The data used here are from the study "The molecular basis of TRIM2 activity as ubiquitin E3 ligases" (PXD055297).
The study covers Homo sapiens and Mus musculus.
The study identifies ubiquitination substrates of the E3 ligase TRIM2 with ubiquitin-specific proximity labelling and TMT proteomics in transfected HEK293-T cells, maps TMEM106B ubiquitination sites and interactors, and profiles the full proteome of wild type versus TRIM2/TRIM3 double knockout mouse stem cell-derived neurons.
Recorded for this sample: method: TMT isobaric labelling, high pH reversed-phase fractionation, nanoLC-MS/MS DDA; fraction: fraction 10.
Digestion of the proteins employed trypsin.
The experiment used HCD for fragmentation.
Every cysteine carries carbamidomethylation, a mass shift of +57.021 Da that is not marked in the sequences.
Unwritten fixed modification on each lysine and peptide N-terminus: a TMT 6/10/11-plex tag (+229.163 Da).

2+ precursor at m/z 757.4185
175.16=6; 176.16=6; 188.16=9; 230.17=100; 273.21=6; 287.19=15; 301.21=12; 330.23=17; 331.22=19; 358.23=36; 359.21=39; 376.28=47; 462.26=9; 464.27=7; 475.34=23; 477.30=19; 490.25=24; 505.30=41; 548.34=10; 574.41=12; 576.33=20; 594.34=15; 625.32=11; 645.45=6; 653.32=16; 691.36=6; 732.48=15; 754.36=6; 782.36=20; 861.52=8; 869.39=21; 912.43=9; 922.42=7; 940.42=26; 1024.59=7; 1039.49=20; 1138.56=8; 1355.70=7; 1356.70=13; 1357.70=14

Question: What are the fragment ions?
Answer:
230.17  tag ion
331.22  a1
358.23  y5-NH3^2+
359.21  b1
376.28  y1
462.26  a2
475.34  y2
490.25  b2
574.41  y3
625.32  a3
645.45  y4
653.32  b3
732.48  y5
754.36  a4
782.36  b4
861.52  y6
869.39  b5
912.43  a6
922.42  b6-H2O
940.42  b6
1024.59  y7
1039.49  b7
1138.56  b8

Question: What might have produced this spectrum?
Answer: EMYESAVVK
Confidence: 99%
Close rivals: none close

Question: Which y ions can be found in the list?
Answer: y1, y2, y3, y4, y5, y6 and y7.